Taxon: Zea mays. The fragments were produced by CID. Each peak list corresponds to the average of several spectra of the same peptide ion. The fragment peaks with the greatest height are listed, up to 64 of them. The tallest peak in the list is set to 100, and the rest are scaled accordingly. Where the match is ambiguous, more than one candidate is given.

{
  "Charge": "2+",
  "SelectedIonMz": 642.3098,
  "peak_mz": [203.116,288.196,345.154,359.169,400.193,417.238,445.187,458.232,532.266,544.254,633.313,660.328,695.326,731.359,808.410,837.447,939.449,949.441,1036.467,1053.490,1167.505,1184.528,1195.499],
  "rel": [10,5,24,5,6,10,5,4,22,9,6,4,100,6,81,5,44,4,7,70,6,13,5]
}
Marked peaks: {"y2": 288.20, "y3": 417.24, "y4": 532.27, "y5": 695.33, "y6": 808.41, "y7": 939.45, "y8": 1053.49, "y9": 1184.53, "b3": 345.15, "y8-NH3": 1036.47, "y9-NH3": 1167.51, "a2": 203.12, "internal-NML": 359.17}
Putative peptide: VMNMLYDELR 99%
Modified residues: none
Chemical formula: C55H90N14O17S2
Order not fixed by the main ion series: L9-R10